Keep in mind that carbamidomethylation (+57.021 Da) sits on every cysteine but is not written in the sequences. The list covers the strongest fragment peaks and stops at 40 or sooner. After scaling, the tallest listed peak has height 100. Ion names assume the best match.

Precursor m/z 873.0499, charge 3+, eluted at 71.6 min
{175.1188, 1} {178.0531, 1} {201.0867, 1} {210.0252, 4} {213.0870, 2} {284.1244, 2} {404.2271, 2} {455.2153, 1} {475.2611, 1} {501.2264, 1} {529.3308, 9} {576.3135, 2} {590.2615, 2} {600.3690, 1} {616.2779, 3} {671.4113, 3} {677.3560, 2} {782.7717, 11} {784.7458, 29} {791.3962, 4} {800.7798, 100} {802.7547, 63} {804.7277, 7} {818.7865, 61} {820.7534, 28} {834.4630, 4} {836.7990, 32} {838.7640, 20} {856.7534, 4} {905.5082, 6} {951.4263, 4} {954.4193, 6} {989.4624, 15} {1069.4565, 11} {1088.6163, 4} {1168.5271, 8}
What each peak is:
- 175.1188: y1
- 404.2271: y3
- 475.2611: y4
- 576.3135: y5
- 677.3560: y6
- 791.3962: y7
- 954.4193: y8
- 1069.4565: y9
- 1168.5271: y10
- 501.2264: b4
Peptide matches:
1) NEKEEELFM(ox)PDAVDM(diox)NTTATQR, probability 0.40
Neutral mass: 2616.128 Da

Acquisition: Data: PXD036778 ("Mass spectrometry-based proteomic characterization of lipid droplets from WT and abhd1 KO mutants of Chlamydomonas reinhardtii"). Source species: Chlamydomonas reinhardtii. Conditions of this sample: material: isolated lipid droplets; treatment: nitrogen starvation; genotype: abhd1-1 knockout. Protease: trypsin. MS/MS acquired on Q Exactive HF.